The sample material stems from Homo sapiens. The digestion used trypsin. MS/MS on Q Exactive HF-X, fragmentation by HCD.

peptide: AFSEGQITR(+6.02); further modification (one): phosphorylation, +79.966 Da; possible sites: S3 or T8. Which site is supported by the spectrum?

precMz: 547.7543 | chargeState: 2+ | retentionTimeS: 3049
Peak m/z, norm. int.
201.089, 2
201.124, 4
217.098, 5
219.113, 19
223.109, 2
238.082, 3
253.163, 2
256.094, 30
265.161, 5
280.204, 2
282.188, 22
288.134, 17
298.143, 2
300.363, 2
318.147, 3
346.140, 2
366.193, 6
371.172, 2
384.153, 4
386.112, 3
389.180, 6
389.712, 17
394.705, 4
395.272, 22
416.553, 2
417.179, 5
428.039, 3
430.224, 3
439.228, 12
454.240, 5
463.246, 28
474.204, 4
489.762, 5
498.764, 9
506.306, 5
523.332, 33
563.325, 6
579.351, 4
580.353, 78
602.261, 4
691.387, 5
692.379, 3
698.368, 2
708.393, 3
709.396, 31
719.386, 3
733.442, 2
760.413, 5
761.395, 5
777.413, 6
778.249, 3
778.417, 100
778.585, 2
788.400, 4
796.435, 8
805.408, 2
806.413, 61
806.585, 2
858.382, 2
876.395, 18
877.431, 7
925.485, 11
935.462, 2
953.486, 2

The modification sits at S3, so the peptide is AFS(+79.97)EGQITR(+6.02). The assignment to S3 agrees with y4 at 523.332, y5 at 580.353 and y6 at 709.396, while the assignment to T8 does not.

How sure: 99%
Annotation: 219.113: b2, 253.163: y4-H2O²⁺, 265.161: y2-NH3, 282.188: y2, 288.134: b3-H3PO4, 386.112: b3, 389.712: y7-H3PO4²⁺, 395.272: y3, 417.179: b4-H3PO4, 463.246: y8-H3PO4²⁺, 474.204: b5-H3PO4, 498.764: prec-H3PO4²⁺, 506.306: y4-NH3, 523.332: y4, 563.325: y5-NH3, 580.353: y5, 602.261: b6-H3PO4, 691.387: y6-H2O, 709.396: y6, 778.417: y7-H3PO4, 858.382: y7-H2O, 876.395: y7, 925.485: y8-H3PO4